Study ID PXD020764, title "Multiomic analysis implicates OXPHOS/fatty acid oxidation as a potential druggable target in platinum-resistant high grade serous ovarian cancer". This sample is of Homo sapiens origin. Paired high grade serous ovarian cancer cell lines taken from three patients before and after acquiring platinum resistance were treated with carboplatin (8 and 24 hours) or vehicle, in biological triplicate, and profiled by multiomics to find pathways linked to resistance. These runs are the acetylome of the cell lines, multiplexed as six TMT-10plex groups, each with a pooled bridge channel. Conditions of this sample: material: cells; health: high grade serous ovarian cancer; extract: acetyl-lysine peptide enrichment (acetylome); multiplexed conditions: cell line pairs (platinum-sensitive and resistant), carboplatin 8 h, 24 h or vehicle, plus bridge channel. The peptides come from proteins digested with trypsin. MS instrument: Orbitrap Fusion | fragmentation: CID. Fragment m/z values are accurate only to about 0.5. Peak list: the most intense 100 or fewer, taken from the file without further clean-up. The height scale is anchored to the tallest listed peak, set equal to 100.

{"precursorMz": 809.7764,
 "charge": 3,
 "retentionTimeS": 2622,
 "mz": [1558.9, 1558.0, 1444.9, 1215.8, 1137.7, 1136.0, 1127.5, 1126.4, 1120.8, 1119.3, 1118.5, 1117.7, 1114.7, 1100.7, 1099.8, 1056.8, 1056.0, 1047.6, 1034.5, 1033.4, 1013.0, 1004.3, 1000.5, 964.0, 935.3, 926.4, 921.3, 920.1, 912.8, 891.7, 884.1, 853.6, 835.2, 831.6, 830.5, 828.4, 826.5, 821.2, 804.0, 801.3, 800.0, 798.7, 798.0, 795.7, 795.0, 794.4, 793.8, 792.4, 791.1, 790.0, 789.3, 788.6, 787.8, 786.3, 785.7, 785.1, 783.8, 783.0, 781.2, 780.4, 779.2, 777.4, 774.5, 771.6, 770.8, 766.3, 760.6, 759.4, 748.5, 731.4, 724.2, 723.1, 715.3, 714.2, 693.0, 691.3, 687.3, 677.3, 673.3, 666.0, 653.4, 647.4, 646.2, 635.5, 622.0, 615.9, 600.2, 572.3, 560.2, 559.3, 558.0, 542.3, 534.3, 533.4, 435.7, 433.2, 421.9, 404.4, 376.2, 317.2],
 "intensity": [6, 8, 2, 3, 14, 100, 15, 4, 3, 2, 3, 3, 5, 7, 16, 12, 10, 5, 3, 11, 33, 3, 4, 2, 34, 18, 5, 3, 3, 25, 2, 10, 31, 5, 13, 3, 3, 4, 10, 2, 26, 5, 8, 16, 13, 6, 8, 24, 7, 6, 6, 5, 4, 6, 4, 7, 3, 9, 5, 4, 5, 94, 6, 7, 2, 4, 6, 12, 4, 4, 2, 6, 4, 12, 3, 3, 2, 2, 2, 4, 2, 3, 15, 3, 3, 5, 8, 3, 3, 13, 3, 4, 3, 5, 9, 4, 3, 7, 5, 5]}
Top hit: [+229.1629]-SSPVNRPSSATNK[+42.0106]ALSPVTSR
Chance of being right: 0.99
Not ruled out: none
Formula: C99[13C]4H176N31[15N]O35 | Intensity explained: 35% | Bond coverage: 13 of 20 | From protein: E1A-binding protein p400 (EP400, Q96L91) | Position in protein: 721-741 | Precursor neutral mass: 2426.307 Da
Ions assigned:
935.3 → b16++
1013.0 → y19++
835.2 → b14++
891.7 → b15++
926.4 → b16-H2O++ or b16-NH3++
1127.5 → b20++
646.2 → y6+
559.3 → y5+
830.5 → y8+
759.4 → y7+
714.2 → b5+ or b12++
1033.4 → b18++
804.0 → precursor-H2O+++
1056.0 → y20++
435.7 → b6++
1558.0 → y15+
600.2 → b4+
760.6 → y7+ iso1
1558.9 → y15+ iso1
317.2 → b1+
831.6 → y8+ iso1
376.2 → a2+
1000.5 → y9+
647.4 → y6+ iso1
560.2 → y5+ iso1
687.3 → y13++
964.0 → y18++